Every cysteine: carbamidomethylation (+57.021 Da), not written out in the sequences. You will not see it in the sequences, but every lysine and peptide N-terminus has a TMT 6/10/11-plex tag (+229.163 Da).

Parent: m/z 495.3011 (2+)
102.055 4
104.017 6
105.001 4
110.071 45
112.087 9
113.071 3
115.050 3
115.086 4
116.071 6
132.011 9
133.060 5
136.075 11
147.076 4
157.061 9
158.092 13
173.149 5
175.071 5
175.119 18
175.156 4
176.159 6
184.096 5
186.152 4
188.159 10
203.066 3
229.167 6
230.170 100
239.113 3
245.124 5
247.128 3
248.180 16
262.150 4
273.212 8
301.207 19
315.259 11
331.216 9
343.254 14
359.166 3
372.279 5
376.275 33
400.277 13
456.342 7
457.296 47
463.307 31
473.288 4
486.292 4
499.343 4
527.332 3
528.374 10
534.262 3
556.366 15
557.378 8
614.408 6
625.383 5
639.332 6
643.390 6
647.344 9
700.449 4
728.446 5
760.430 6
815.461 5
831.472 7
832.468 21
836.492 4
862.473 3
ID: ILTGNSR
Assignment confidence: 99%
Molecular formula: C39[13C]4H77N12[15N]O13; Calculated mass: 988.5868 Da; Error: +0.8 ppm; Intensity explained: 33%; Bonds covered: 6 of 6; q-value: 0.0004; Species: Bos taurus; Order not shown by the fragments: none
What each peak is: 112.087: immonium R-NH3; 158.092: y_1-NH3+; 175.119: y_1+; 230.170: whole tag; 245.124: y_2-NH3+; 262.150: y_2+; 315.259: a_1+; 343.254: b_1+; 359.166: y_3-NH3+; 456.342: b_2+; 486.292: parent-H2O++; 534.262: y_5+; 557.378: b_3+; 614.408: b_4+; 647.344: y_6+; 700.449: a_5+; 728.446: b_5+

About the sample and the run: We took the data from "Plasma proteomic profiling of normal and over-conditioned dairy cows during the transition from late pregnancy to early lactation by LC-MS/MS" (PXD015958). Sample origin: Bos taurus. Sample details: strain: Holstein; material: blood plasma. The sample was digested using trypsin. Mass spectrometer used: Q Exactive Plus.